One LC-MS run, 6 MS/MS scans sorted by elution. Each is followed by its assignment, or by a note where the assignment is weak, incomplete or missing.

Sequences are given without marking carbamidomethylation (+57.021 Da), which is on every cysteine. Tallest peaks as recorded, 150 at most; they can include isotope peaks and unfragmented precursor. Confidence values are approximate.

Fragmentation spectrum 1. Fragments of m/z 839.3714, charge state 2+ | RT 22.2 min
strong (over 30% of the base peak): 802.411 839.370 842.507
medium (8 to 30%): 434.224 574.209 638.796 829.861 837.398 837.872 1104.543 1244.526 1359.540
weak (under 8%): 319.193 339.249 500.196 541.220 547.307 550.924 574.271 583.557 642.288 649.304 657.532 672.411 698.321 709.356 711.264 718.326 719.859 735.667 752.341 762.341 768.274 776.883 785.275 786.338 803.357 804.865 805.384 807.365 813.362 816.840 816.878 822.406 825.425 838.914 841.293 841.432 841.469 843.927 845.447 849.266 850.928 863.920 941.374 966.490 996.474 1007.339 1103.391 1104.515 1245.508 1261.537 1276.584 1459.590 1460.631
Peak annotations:
* 319.193 = y3 +TAK
* 434.224 = y4 +N(deam)
* 547.307 = y5 +L
* 1104.543 = y10
* 1276.584 = y12 +GD
* 638.796 = y12 2+
* 574.209 = b6
* 711.264 = b7 +H
* 768.274 = b8 +G
* 1244.526 = b12
* 1359.540 = b13 +N(deam)
* 839.370 = precursor 2+
Candidate sequences:
- TANDGDHGSEFLN(deam)TAK: 0.60
- anything else: 0.40

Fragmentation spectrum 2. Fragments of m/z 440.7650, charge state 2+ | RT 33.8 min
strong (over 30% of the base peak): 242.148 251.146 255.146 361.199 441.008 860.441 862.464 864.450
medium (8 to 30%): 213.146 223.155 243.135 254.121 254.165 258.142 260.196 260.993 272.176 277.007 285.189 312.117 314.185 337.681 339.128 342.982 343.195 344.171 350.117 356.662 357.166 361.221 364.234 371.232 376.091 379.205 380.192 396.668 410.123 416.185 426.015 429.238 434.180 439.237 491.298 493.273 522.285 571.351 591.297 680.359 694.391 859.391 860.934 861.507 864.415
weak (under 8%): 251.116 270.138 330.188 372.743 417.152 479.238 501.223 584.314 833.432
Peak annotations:
* 260.196 = y2 +IK
* 243.135 = b2 +(ac)-SL
* 380.192 = b3 +H
* 493.273 = b4 +L
* 371.232 = y3-NH3
Candidate sequences:
- (ac)-SLHLQIK: 0.25
- anything else: 0.75

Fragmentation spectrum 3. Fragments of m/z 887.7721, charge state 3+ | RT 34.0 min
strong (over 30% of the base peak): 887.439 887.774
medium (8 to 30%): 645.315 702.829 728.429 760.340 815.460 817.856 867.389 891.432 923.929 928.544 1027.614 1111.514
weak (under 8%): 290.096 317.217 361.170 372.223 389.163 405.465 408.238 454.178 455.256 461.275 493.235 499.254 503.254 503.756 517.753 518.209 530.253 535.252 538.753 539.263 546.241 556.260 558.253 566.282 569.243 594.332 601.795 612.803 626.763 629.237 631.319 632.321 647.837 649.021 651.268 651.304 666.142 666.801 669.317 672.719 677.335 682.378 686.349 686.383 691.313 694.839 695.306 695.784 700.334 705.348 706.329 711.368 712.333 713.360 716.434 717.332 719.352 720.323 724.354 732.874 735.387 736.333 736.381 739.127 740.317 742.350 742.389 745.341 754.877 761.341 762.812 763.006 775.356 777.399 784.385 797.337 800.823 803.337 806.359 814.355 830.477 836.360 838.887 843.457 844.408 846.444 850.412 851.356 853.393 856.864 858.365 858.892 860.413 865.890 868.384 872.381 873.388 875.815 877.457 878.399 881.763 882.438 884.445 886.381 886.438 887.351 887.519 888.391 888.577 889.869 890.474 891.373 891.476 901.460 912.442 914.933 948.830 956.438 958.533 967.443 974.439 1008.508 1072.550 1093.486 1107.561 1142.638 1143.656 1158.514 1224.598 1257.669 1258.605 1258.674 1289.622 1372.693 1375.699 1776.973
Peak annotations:
* 317.217 = y3 +GIK
* 461.275 = y5 +GS
* 728.429 = y8 +PAV
* 815.460 = y9 +S
* 408.238 = y9 2+
* 928.544 = y10 +I
* 1027.614 = y11 +V
* 1142.638 = y12 +D
* 1257.669 = y13 +N(deam)
* 1372.693 = y14 +D
* 1008.508 = y20 2+
* 1072.550 = y21 2+ +K
* 290.096 = b3 +SSD
* 389.163 = b4 +V
* 518.209 = b5 +E
* 1289.622 = b12
* 645.315 = b12 2+
* 702.829 = b13 2+ +D
* 760.340 = b14 2+ +N(deam)
* 817.856 = b15 2+ +D
* 867.389 = b16 2+ +V
* 923.929 = b17 2+ +I
* 967.443 = b18 2+ +S
* 914.933 = b17-H2O 2+
* 361.170 = a4
* 881.763 = precursor-H2O 3+
* 887.774 = precursor 3+
* 372.223 = int. KDK
* 1258.674 = y13 iso1
Candidate sequences:
- SSDVEKDKSEAIDN(deam)DVISPAVGSGIK: 0.90
Chemical formula: C111H185N29O46; Calculated monoisotopic mass: 2660.3028 Da; Stretches of unproven order: S1-D3, D7-I12, P19-V21, G22-S23, G24-K26

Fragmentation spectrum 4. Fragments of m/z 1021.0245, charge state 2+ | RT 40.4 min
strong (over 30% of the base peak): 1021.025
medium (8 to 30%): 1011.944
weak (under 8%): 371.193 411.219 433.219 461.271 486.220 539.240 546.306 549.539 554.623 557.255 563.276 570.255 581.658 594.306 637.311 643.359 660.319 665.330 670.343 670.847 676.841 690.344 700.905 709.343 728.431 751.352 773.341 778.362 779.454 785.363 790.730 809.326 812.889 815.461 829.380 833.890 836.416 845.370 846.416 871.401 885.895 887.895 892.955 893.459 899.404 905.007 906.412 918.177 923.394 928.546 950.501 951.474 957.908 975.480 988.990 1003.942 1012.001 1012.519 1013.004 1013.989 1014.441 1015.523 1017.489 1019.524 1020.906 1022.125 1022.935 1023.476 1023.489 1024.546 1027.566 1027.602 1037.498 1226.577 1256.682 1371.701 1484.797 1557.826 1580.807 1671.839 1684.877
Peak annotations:
* 461.271 = y5
* 728.431 = y8 +PAV
* 815.461 = y9 +S
* 928.546 = y10 +I
* 1027.602 = y11 +V
* 1256.682 = y13 +ND
* 1371.701 = y14 +D
* 1484.797 = y15 +I
* 1684.877 = y17 +EA
* 950.501 = y19 2+ +KS
* 486.220 = b4
* 557.255 = b5 +A
* 670.343 = b6 +I
* 785.363 = b7 +D
* 899.404 = b8 +N
* 1014.441 = b9 +D
* 1226.577 = b11 +VI
* 1580.807 = b15
* 539.240 = b5-H2O
* 1012.001 = precursor-H2O 2+
* 1012.519 = precursor-NH3 2+
* 1021.025 = precursor 2+
Candidate sequences:
- (+26)-DKSEAIDNDVISPAVGSGIK: 0.85
- anything else: 0.15
Calculated monoisotopic mass: 2040.0375 Da; Stretches of unproven order: K2-S3, P13-V15, G16-K20

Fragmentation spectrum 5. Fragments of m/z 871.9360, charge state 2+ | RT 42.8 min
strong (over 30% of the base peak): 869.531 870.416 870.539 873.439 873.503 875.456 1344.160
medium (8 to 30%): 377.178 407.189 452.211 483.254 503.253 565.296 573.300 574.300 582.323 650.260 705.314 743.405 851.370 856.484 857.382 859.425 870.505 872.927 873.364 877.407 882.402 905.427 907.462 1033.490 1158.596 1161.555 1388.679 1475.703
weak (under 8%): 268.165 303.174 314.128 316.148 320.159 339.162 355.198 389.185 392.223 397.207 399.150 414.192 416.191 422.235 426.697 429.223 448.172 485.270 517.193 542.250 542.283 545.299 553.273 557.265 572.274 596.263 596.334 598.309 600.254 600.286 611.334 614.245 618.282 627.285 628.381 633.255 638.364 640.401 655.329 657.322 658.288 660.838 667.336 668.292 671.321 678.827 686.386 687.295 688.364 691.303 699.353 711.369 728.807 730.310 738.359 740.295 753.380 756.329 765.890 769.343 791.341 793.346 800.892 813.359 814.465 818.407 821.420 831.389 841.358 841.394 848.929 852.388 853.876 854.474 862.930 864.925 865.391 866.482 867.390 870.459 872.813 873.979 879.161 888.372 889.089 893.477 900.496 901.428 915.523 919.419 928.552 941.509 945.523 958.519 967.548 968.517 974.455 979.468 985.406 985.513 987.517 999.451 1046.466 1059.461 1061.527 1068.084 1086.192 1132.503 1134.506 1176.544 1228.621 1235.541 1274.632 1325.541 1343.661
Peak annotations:
* 303.174 = y2 +QR
* 503.253 = y4 +AE
* 618.282 = y5 +D
* 705.314 = y6 +S
* 818.407 = y7 +I
* 905.427 = y8 +S
* 1033.490 = y9 +Q
* 1161.555 = y10 +Q
* 1274.632 = y11 +L
* 1388.679 = y12 +N
* 1475.703 = y13 +S
* 738.359 = y13 2+
* 268.165 = b2 +(+26)-QI
* 355.198 = b3 +S
* 582.323 = b5 +NL
* 687.295 = y6-H2O
* 572.274 = y10-H2O 2+
* 452.211 = b4-NH3
* 565.296 = b5-NH3
* 821.420 = b7-NH3
* 907.462 = b8-H2O
* 862.930 = precursor-H2O 2+
* 316.148 = int. ISD
Candidate sequences:
- (+26)-QISNLQQSISDAEQR: 0.85
- anything else: 0.15
Calculated monoisotopic mass: 1741.8595 Da; Protein: Keratin, type II cytoskeletal 1 (KRT1, P04264); Stretches of unproven order: Q1-I2, A12-E13, Q14-R15

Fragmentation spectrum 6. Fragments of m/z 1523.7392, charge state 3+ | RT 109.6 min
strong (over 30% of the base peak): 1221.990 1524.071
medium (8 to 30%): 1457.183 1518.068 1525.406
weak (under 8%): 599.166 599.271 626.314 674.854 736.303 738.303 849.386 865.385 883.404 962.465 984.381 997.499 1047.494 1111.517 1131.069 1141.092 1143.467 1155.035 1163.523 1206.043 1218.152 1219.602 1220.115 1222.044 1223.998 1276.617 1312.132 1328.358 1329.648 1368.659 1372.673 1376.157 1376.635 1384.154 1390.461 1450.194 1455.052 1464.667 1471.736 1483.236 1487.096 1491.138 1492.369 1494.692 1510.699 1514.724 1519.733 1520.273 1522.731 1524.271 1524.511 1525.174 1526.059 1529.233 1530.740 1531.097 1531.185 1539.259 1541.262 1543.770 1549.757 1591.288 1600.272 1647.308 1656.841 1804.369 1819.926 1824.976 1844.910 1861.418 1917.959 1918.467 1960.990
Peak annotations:
* 736.303 = y6
* 849.386 = y7 +L
* 962.465 = y8 +I
* 1276.617 = y11 +TNV
* 1047.494 = y18 2+
* 1155.035 = y20 2+ +SQ
* 1457.183 = y25 2+
* 626.314 = b5
* 883.404 = b7 +QE
* 1111.517 = b9 +ID
* 1543.770 = b13
* 1656.841 = b14 +L
* 1819.926 = b15 +Y
* 1647.308 = y29-H2O 2+
* 865.385 = b7-H2O
* 1518.068 = precursor-NH3 3+
Candidate sequences:
- (ac)-LDNLQQEIDFLTALYQAELSQMQTQISETNVILSMDNNR: 0.40
- anything else: 0.60

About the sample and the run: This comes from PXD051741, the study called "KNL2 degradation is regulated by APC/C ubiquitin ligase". The origin of the sample is Arabidopsis thaliana. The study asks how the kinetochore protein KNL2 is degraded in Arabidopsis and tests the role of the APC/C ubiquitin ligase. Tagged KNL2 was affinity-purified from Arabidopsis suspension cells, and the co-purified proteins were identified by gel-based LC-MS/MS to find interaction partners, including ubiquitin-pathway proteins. The sample: extract: IgG bead affinity purification, in-gel tryptic digest. Proteins were cut into peptides with trypsin. Spectrometer: maXis.